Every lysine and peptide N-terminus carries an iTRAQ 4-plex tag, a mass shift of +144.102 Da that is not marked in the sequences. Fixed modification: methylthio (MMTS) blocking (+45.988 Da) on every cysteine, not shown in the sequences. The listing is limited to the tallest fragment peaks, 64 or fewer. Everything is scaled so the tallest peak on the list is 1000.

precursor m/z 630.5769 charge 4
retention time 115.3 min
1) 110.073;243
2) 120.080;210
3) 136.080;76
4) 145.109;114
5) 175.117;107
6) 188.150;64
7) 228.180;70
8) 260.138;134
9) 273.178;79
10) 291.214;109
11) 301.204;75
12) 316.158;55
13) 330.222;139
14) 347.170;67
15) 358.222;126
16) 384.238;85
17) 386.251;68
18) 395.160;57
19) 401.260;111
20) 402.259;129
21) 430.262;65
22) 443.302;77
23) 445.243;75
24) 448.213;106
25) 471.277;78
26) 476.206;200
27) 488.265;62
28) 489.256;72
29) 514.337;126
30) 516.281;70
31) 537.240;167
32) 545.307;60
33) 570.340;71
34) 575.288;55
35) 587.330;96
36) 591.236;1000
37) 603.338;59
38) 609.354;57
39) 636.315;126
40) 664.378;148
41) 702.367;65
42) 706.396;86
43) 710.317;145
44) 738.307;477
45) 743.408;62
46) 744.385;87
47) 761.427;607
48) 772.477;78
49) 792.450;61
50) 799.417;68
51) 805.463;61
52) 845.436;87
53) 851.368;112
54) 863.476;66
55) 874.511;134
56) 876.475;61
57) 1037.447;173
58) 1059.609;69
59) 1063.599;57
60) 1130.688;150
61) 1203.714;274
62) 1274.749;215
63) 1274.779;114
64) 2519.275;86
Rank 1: DSEDFLADAHAGKLPGVSFVR
Match probability: 0.99
Elemental formula: C107[13C]6H175N29[15N]2O34
Error: -10.9 ppm
Taxon: Acidithiobacillus ferrooxidans
Measured neutral mass: 2518.278 Da
Order not fixed by the main ion series: L6-D8, G12-K13, G16-V20
Annotation:
1) 110.073;243 immonium H
2) 120.080;210 immonium F
3) 136.080;76 n/a
4) 145.109;114 tag ion
5) 175.117;107 y1
6) 188.150;64 n/a
7) 228.180;70 n/a
8) 260.138;134 b1
9) 273.178;79 n/a
10) 291.214;109 n/a
11) 301.204;75 n/a
12) 316.158;55 n/a
13) 330.222;139 internal-GK
14) 347.170;67 b2
15) 358.222;126 n/a
16) 384.238;85 n/a
17) 386.251;68 n/a
18) 395.160;57 n/a
19) 401.260;111 internal-AGK
20) 402.259;129 n/a
21) 430.262;65 n/a
22) 443.302;77 n/a
23) 445.243;75 n/a
24) 448.213;106 a3
25) 471.277;78 y12+++
26) 476.206;200 b3
27) 488.265;62 n/a
28) 489.256;72 n/a
29) 514.337;126 n/a
30) 516.281;70 n/a
31) 537.240;167 n/a
32) 545.307;60 n/a
33) 570.340;71 n/a
34) 575.288;55 n/a
35) 587.330;96 n/a
36) 591.236;1000 b4
37) 603.338;59 n/a
38) 609.354;57 n/a
39) 636.315;126 n/a
40) 664.378;148 y6
41) 702.367;65 n/a
42) 706.396;86 n/a
43) 710.317;145 n/a
44) 738.307;477 b5
45) 743.408;62 y7-H2O
46) 744.385;87 n/a
47) 761.427;607 y7
48) 772.477;78 n/a
49) 792.450;61 n/a
50) 799.417;68 n/a
51) 805.463;61 n/a
52) 845.436;87 n/a
53) 851.368;112 n/a
54) 863.476;66 n/a
55) 874.511;134 y8
56) 876.475;61 n/a
57) 1037.447;173 b8
58) 1059.609;69 n/a
59) 1063.599;57 n/a
60) 1130.688;150 n/a
61) 1203.714;274 y10
62) 1274.749;215 n/a
63) 1274.779;114 y11
64) 2519.275;86 n/a

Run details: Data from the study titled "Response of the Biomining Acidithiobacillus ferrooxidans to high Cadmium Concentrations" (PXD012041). organism=Acidithiobacillus ferrooxidans ATCC 53993. Recorded for this sample: strain: ATCC 53993; material: cells; itraq mix: control (114), adapted to 100 mM CdSO4 (115), 60 min shock in 75 mM CdSO4 (116). The protein sample was treated with trypsin for digestion. Instrument used: TripleTOF 5600.